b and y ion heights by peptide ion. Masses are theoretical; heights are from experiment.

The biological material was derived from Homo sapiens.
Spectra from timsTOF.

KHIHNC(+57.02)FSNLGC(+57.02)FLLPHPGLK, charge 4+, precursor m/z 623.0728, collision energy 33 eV
[569.764,999] = b9++
[619.839,852] = y11++
[648.383,700] = y6
[414.271,660] = y4
[324.695,598] = y6++
[626.306,581] = b10++
[516.304,536] = b4
[511.313,491] = y9++
[1138.521,485] = b9
[734.832,446] = b12++
[1021.619,446] = y9
[260.197,423] = y2
[654.817,423] = b11++
[551.330,401] = y5
[469.227,390] = b7++
[808.366,384] = b13++
[512.743,372] = b8++
[379.245,339] = b3
[874.551,271] = y8
[790.378,243] = b6
[761.467,192] = y7
[630.347,51] = b5

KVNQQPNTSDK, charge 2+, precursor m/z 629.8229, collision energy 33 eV
[809.426,999] = b7
[1031.475,878] = y9
[917.432,717] = y8
[450.219,706] = y4
[661.315,666] = y6
[470.272,646] = b4
[598.331,626] = b5
[997.506,494] = b9
[695.383,434] = b6
[1112.533,252] = b10
[789.374,91] = y7

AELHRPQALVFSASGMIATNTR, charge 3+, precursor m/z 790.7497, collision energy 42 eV
[1021.510,999] = y10
[416.725,666] = b7++
[558.320,555] = b10++
[675.378,495] = y6
[562.294,401] = y5
[950.472,333] = y9
[1108.542,333] = y11
[607.331,282] = b5
[863.440,213] = y8

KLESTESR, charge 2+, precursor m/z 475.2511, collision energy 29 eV
[688.351,999] = b6
[579.273,963] = y5
[708.316,731] = y6
[492.241,714] = y4
[821.400,526] = y7
[262.151,303] = y2
[371.229,170] = b3

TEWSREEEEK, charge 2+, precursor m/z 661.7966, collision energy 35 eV
[231.098,999] = b2
[1092.496,784] = y8
[417.177,681] = b3
[1047.438,616] = b8
[663.283,551] = y5
[789.353,541] = b6
[1176.480,532] = b9
[276.155,467] = y2
[819.384,439] = y6
[534.241,430] = y4
[504.209,411] = b4
[660.310,373] = b5
[918.395,345] = b7
[906.416,215] = y7
[1221.538,177] = y9

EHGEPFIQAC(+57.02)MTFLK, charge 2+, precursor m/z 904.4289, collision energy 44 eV
[407.265,999] = y3
[260.197,785] = y2
[324.130,738] = b3
[453.173,690] = b4
[508.313,642] = y4
[870.421,642] = y7
[799.384,595] = y6
[810.378,571] = b7
[998.480,547] = y8
[1169.504,547] = b10
[697.294,523] = b6
[1548.661,523] = b13
[639.353,440] = y5
[1009.474,285] = b9
[1355.685,250] = y11
[1111.564,226] = y9
[1401.593,131] = b12

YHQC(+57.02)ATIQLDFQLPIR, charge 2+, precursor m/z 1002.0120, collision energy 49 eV
[888.494,999] = y7
[301.130,937] = b2
[773.467,780] = y6
[1002.446,728] = b8
[385.256,687] = y3
[589.219,624] = b4
[660.256,593] = b5
[1115.530,583] = b9
[1129.636,562] = y9
[429.188,541] = b3
[1574.836,448] = y13
[498.340,333] = y4
[761.304,323] = b6
[1001.578,208] = y8
[1414.805,94] = y12

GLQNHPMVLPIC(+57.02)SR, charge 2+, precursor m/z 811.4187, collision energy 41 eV
[990.519,999] = b9
[299.171,820] = b3
[745.403,797] = y6
[422.182,773] = y3
[1072.564,690] = y9
[550.273,595] = b5
[844.471,559] = y7
[632.318,547] = y5
[1209.623,357] = y10
[1323.666,285] = y11
[778.366,214] = b7

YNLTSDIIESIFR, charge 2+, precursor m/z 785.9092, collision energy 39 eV
[1079.573,999] = y9
[435.271,757] = y3
[764.430,747] = y6
[651.346,736] = y5
[992.541,694] = y8
[278.114,673] = b2
[492.245,662] = b4
[1136.547,652] = b10
[522.303,610] = y4
[694.304,589] = b6
[1293.705,568] = y11
[322.187,473] = y2
[807.388,368] = b7
[391.198,105] = b3
[877.514,95] = y7
[1180.621,95] = y10

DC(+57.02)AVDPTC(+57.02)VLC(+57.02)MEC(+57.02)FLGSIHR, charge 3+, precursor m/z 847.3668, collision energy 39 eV
[941.925,999] = y15++
[1131.481,851] = b10
[1133.018,842] = y19++
[312.178,684] = y2
[1291.512,675] = b11
[1047.965,666] = y17++
[1097.499,666] = y18++
[561.197,638] = b5
[495.253,583] = y8++
[569.315,574] = y5
[682.399,537] = y6
[512.294,500] = y4
[990.452,481] = y16++
[347.102,416] = b3
[829.468,361] = y7
[276.065,314] = b2
[446.170,185] = b4
[1409.612,130] = y11
[811.386,83] = y13++

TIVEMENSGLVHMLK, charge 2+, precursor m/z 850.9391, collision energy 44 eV
[215.139,999] = b2
[391.237,716] = y3
[797.470,701] = y7
[998.545,626] = y9
[703.333,611] = b6
[574.291,507] = b5
[314.207,492] = b3
[961.430,485] = b9
[1387.671,485] = y12
[1074.514,403] = b10
[1258.628,350] = y11
[1127.588,343] = y10
[884.502,336] = y8
[627.365,320] = y5
[1486.739,291] = y13
[443.250,179] = b4
[740.449,89] = y6
[1310.641,89] = b12
[1599.823,75] = y14
[528.296,67] = y4

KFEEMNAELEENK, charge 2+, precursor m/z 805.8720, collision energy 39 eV
[761.368,999] = y6
[261.156,719] = y2
[832.405,686] = y7
[390.198,626] = y3
[519.241,601] = y4
[979.419,356] = b8
[1482.642,305] = y12
[632.325,229] = y5
[1335.573,178] = y11
[946.448,169] = y8
[1077.488,169] = y9
[1206.531,152] = y10
[1350.588,76] = b11

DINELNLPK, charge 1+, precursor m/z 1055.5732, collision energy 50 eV
[472.204,999] = b4
[699.331,790] = b6
[343.161,561] = b3
[584.377,476] = y5
[812.415,352] = b7

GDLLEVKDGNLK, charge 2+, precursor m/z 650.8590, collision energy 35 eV
[286.140,999] = b3
[528.266,693] = b5
[1015.578,547] = y9
[773.452,518] = y7
[902.494,445] = y8
[927.478,445] = b9
[674.383,357] = y6
[870.457,306] = b8
[627.335,248] = b6
[399.224,160] = b4